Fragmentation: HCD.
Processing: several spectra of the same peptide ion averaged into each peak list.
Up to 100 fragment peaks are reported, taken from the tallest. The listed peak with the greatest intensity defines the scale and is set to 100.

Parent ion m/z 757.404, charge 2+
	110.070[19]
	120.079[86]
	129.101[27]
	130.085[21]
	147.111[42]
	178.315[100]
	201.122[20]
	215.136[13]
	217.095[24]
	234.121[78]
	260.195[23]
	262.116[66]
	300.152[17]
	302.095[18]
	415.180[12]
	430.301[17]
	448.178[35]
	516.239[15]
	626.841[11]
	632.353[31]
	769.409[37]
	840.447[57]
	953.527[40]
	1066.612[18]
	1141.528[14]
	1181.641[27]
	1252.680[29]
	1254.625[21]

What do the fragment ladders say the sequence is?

The 2+ precursor at m/z 757.404 corresponds to a neutral mass of 1512.793 Da.

y series | from C-terminus | start H2O + H+ (19.018):
y1 147.111: +128.093 = K
y2 260.195: +113.084 = L/I
y4 430.301: +170.106 = a gap, perhaps A + V, or G + L/I
y6 632.353: +202.052 = a gap, perhaps D + S
y7 769.409: +137.056 = H
y8 840.447: +71.038 = A
y9 953.527: +113.080 = L/I
y10 1066.612: +113.085 = L/I
y11 1181.641: +115.029 = D
y12 1252.680: +71.039 = A
Beyond the last y ion, up to the whole peptide (MH+): 261.12 = a gap, perhaps F + N

b ladder (N-terminus first), start = proton (1.007):
b2 262.116: +261.109 = a gap, perhaps F + N
b? 448.178: +186.062 = a gap, perhaps W, or A + D, or E + G
b? 1141.528: +693.350 = unidentified residues
Mass difference, last b ion to MH+ minus H2O: 354.26 = unidentified residues

Between the cleavages of b 1141.528 and y 430.301, by the precursor mass: 57.02 = G
Between the cleavages of b 1141.528 and y 260.195, by the precursor mass: 113.08 = L/I

Sequence with mass gaps: [261.109 Da]ADLLAH[202.052 Da]GLLK. Leu and Ile weigh the same, so both are written L.

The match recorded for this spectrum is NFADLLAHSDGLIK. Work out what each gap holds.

261.109 Da is NF, whose residues add up to 261.111.
202.052 Da is SD, whose residues add up to 202.059.
Total: 1512.794 Da calculated, 1512.793 Da from the precursor.

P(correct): 99%
Annotated peaks: 147.111 = y_1 | 260.195 = y_2 | 430.301 = y_4 | 632.353 = y_6 | 769.409 = y_7 | 840.447 = y_8 | 953.527 = y_9 | 1066.612 = y_10 | 1181.641 = y_11 | 1252.680 = y_12 | 626.841 = y_12++ | 262.116 = b_2 | 448.178 = b_4 | 1141.528 = b_11 | 129.101 = y_1-H2O | 130.085 = y_1-NH3 | 234.121 = a_2 | 300.152 = int. ADL | 110.070 = immonium H | 120.079 = immonium F